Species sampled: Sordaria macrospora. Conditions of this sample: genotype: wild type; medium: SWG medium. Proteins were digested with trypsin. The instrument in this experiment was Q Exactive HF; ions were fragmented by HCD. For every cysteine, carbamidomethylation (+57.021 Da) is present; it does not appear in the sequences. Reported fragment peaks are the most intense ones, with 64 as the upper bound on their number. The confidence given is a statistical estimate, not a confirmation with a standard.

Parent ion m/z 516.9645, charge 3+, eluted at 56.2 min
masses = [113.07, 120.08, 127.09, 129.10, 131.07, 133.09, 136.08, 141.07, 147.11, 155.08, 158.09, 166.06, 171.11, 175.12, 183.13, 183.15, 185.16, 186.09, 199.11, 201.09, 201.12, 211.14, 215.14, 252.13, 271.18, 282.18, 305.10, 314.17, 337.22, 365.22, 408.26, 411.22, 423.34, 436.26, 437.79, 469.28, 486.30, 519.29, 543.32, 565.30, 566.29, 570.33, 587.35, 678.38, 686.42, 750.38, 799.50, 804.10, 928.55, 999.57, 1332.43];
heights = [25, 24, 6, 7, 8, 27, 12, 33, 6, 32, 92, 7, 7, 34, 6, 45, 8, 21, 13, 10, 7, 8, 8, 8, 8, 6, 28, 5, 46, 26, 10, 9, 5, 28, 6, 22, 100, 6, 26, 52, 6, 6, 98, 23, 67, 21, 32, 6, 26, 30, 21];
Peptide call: NAPGPIAELVTPTIR
Confidence: almost certain
Other candidates: none
PTMs: none; Formula: C69H117N19O21; Theoretical neutral mass: 1547.8671 Da; Mass error: +2.9 ppm; Matched intensity: 68%; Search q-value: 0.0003; Protein: dihydroorotase (SMACR_05564, A0A8S8ZXF4); Residues: 21-35; Measured neutral mass: 1547.872 Da
Peak identities: y4 486.30 | y5 587.35 | a2 158.09 | y6 686.42 | int. PGPIAE 565.30 | int. PI-CO 183.15 | y1 175.12 | y7 799.50 | int. PG 155.08 | int. PGPIA 436.26 | int. PGPI 365.22 | y8 928.55 | y4-NH3 469.28 | b2 186.09 | b8 750.38 | int. TP 199.11 | int. AE 201.09 | int. PIAE 411.22 | y2-NH3 271.18 | int. PI 211.14 | int. PGP 252.13 | int. TI 215.14 | int. VT 201.12 | int. TP-CO 171.11 | int. PG-CO 127.09 | int. PIA 282.18 | int. IAE 314.17